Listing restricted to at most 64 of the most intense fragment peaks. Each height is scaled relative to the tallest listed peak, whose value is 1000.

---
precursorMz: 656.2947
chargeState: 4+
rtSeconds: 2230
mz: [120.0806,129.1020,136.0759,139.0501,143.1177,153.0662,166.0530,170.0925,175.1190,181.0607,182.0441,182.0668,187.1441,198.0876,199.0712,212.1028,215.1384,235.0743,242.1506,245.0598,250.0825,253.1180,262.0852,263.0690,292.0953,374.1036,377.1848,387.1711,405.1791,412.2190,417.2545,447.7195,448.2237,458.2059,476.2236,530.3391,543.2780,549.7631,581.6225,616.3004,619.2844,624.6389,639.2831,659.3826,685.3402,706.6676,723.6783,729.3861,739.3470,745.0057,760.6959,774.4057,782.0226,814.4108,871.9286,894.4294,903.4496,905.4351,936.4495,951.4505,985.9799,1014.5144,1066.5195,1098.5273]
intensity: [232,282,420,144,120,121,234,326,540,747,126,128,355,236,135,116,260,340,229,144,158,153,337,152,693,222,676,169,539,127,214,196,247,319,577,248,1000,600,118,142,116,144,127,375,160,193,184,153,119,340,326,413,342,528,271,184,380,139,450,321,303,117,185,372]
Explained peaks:
136.0759 imm Y
175.1190 y1
198.0876 b2-CH4SO
245.0598 b2-NH3
262.0852 b2
417.2545 y3
530.3391 y4
543.2780 y12³⁺
581.6225 y13³⁺
624.6389 y14³⁺
659.3826 y5
706.6676 y16³⁺
745.0057 y17³⁺
774.4057 y6
814.4108 y12²⁺
871.9286 y13²⁺
903.4496 y7
936.4495 y14²⁺
985.9799 y15²⁺
1066.5195 y8
Rank 1: NM[Oxidation]QDM[Oxidation]VEDYRNKYEDEINKR 99%
Modified residues: oxidation on M2 and oxidation on M5; Molecular formula: C107H168N32O41S2; Calculated monoisotopic mass: 2621.1486 Da; Precursor mass error: +0.4 ppm; Matched intensity: 37%; Protein match: Keratin, type II cytoskeletal 1 (KRT1, P04264)

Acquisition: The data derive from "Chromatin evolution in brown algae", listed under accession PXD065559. Sample conditions: organism: Undaria pinnatifida; medium: Provasoli enriched seawater; extract: acid-extracted histones, in-gel trypsin digest; method: Orbitrap Astral, data-dependent acquisition. The proteins underwent trypsin digestion. Fragmentation by HCD.